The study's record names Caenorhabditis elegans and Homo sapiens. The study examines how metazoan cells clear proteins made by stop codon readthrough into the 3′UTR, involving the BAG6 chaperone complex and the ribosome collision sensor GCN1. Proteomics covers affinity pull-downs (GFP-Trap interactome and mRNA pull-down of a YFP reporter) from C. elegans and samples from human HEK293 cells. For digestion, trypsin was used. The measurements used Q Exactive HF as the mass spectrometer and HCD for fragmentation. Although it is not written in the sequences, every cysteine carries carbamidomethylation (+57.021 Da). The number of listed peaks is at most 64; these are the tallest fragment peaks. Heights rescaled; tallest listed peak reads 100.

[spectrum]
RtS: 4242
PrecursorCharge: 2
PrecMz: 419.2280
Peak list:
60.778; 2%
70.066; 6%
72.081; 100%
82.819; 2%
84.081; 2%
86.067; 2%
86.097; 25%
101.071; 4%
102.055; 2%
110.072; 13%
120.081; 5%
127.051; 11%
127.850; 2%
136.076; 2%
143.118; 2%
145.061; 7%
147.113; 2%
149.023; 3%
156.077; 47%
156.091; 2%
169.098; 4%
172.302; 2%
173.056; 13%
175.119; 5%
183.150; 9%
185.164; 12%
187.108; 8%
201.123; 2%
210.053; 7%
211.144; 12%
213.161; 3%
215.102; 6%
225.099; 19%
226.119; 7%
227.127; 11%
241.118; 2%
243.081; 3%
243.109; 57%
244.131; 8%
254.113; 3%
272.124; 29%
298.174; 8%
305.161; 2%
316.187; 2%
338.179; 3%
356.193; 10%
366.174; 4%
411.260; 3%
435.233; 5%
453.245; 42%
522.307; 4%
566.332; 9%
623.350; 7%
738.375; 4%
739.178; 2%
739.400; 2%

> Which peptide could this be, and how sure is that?
GDVLPLSH
Est. probability: 99%

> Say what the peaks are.
70.07 Imm-P, 72.08 Imm-V, 86.10 Imm-L/I, 110.07 Imm-H, 145.06 a2, 156.08 y1, 173.06 b2, 183.15 int(LP-28), 185.16 int(VL-28), 187.11 int(DV-28), 201.12 int(LS), 211.14 int(LP), 213.16 int(VL), 215.10 int(DV), 225.10 y2-18, 227.13 y4^2+, 243.11 y2, 244.13 a3, 254.11 b3-18, 272.12 b3, 298.17 int(PLS), 338.18 y3-18, 356.19 y3, 411.26 int(LPLS), 435.23 y4-18, 453.25 y4, 566.33 y5

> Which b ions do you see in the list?
b2 and b3.

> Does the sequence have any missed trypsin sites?
Zero.

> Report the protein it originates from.
Large ribosomal subunit protein eL13 (rpl-13, P91128, Caenorhabditis elegans), residues 152 to 159.

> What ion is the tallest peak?
The peak at m/z 72.081 is assigned to Imm-V, which represents the immonium ion of valine.